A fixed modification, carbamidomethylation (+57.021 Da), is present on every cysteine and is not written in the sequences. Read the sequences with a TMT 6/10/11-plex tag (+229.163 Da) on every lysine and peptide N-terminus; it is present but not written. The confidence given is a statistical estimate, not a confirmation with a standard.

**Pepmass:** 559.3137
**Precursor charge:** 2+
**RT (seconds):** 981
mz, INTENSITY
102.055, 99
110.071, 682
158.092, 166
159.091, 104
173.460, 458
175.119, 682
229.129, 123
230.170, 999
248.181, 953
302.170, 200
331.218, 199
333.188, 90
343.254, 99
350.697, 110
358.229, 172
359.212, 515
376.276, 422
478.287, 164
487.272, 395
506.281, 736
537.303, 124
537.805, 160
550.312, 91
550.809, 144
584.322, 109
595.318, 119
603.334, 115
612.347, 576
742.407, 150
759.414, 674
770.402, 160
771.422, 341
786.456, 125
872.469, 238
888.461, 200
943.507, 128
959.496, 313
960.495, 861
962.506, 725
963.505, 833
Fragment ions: Imm-E (102.055); y(1)-17 (158.092); y(1) (175.119); y(2)-17 (229.129); intact tag (230.170); a(1) (331.218); b(1) (359.212); a(2) (478.287); b(2) (506.281); precursor-18^2+ (550.312); y(6)-17 (595.318); b(3) (603.334); y(6) (612.347); y(7) (759.414); b(5) (771.422); b(6) (872.469); b(7) (943.507)
Proposed peptides:
1. EFPPATAR: 0.99
Elemental formula: C48[13C]4H81N12[15N]O14
Monoisotopic mass: 1116.6130 Da
Precursor mass error: -0.2 ppm
Matched intensity: 44%
Bonds covered: 6 of 7
Protein: Proteasome inhibitor PI31 subunit (PSMF1, Q92530)
Position in protein: 157-164
Precursor neutral mass: 1116.613 Da
Order not shown by the fragments: P4-A5

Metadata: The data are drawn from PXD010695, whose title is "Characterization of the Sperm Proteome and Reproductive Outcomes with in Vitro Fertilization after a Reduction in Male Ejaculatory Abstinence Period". The sample was taken from Homo sapiens. Conditions of this sample: material: sperm from semen; clinical group: normal. The proteins were cleaved with trypsin. Run on Orbitrap Fusion, fragmented with HCD.